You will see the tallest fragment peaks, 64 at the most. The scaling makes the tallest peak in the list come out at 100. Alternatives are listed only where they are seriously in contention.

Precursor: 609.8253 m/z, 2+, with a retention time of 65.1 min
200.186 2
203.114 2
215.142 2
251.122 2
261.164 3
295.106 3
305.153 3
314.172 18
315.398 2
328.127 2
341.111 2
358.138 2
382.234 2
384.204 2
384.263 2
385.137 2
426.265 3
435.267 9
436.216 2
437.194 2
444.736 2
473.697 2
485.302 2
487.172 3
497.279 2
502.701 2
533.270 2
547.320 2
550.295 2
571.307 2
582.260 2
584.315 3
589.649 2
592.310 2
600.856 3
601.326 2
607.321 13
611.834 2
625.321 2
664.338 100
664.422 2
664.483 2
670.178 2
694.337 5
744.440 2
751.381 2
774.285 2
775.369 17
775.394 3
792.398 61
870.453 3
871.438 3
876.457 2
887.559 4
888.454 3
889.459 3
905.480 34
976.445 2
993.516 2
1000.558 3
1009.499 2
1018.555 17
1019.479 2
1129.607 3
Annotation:
664.338  y6
792.398  y7
905.480  y8
314.172  b3
775.369  y7-NH3
1018.555  y9
607.321  y5
435.267  y3
889.459  y8-NH3 M+1
888.454  y8-NH3
1129.607  y10-H2O
1000.558  y9-H2O
444.736  y8-NH3++
601.326  prec-NH3++
533.270  y4-NH3
550.295  y4
Suggested sequence: AELLQGGDLFR (99%)
Calculated mass: 1217.6404 Da
Error: -3.6 ppm
Intensity explained: 71%
Backbone bonds with an ion: 7 of 10
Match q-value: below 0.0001
Taxon: Bos taurus
Measured neutral mass: 1217.636 Da

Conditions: This sample is of Bos taurus origin. Experimental condition: material: pool of 4 embryos; time: 8-12 cell stage. Enzyme: trypsin. Instrument used: timsTOF.